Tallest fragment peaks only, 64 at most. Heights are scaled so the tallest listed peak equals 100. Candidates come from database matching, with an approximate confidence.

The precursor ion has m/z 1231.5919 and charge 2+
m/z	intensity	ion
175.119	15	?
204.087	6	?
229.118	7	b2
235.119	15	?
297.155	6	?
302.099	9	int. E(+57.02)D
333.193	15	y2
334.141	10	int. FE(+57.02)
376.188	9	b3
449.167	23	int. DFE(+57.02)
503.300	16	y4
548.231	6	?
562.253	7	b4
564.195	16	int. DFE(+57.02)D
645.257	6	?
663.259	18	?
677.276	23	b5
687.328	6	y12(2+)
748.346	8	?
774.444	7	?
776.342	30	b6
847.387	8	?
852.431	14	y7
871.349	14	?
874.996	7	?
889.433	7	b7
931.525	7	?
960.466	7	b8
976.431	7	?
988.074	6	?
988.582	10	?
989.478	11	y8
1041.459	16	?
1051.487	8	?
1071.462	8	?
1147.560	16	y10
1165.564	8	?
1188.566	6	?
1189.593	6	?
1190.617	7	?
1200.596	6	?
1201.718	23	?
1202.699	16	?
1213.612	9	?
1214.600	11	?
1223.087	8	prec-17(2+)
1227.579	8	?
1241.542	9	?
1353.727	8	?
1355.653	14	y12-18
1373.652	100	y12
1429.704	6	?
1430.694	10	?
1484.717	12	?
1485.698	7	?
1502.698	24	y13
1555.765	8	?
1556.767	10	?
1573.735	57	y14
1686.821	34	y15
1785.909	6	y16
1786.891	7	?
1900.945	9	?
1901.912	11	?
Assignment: IDFE(+57.02)DVIAEPEGTHSFDGIWK [85%]
Mods: carbamidomethylation on E4
Formula: C112H160N26O37
Theoretical neutral mass: 2461.1438 Da
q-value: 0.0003
Source protein: Caveolin-1 (CAV1, Q03135)
Protein's organism: Homo sapiens
Residues the ladder does not order: I1-D2, P10-E11, G12-T13, S15-D17, G18-I19, W20-K21

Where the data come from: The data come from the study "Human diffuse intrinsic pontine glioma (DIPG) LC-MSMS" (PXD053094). Material from Homo sapiens was analysed. The sample: material: anti-Flag immunoprecipitate from whole-cell lysate; extract: Flag affinity pull-down, SDS-PAGE gel bands. The proteins had been digested by trypsin. Tandem mass spectra were obtained on Q Exactive HF by means of HCD fragmentation.